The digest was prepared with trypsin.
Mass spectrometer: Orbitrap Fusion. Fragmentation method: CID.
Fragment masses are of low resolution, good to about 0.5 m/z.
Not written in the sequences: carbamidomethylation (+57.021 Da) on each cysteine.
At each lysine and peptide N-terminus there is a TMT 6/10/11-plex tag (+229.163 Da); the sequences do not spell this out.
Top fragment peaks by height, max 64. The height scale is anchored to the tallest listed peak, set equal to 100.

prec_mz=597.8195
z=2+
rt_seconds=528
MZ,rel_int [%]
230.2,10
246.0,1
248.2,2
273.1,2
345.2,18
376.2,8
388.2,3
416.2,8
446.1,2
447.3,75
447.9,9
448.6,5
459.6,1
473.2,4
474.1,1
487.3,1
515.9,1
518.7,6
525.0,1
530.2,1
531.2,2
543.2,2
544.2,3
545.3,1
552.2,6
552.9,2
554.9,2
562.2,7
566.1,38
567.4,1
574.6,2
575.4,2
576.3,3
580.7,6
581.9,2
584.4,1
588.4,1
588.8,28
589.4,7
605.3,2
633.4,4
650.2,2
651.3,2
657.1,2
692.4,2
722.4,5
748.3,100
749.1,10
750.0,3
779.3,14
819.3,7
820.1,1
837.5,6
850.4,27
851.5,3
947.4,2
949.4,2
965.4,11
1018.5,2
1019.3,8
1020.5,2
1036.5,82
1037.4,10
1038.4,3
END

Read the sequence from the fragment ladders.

The precursor at m/z 597.8195 with charge 2+ has a neutral mass of 1193.624 Da.

y ions, from the C-terminus, starting at water plus a proton (19.018):
y1 376.2: +357.2 = K(+229.16)
y2 447.3: +71.1 = A
y3 562.2: +114.9 = D
y4 722.4: +160.2 = C(+57.02)
y5 779.3: +56.9 = G
y6 850.4: +71.1 = A
MH+ exceeds the last y ion by 344.2, corresponding to D with the terminal +229.16

b ions: N-terminus first, starting mass one proton (1.007):
b1 345.2: +344.2 = D with the terminal +229.16
b2 416.2: +71.0 = A
b3 473.2: +57.0 = G
b5 748.3: +275.1 = a gap, perhaps C(+57.02) + D, or F + Q, or M(+15.99) + Q
b6 819.3: +71.0 = A
Final b -> MH+ less water: 357.3 = K(+229.16)

Peptide: DAGCDAK | calculated mass: 1193.612 Da.

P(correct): 0.99
Assignments: 376.2 is y1 +K, 447.3 is y2 +A, 562.2 is y3 +D, 722.4 is y4 +C, 779.3 is y5 +G, 850.4 is y6 +A, 345.2 is b1 +D, 416.2 is b2 +A, 473.2 is b3 +G, 748.3 is b5 +CD, 819.3 is b6 +A, 388.2 is a2, 588.8 is p-H2O^2+, 474.1 is b3 M+1, 749.1 is b5 M+1, 820.1 is b6 M+1, 851.5 is y6 M+1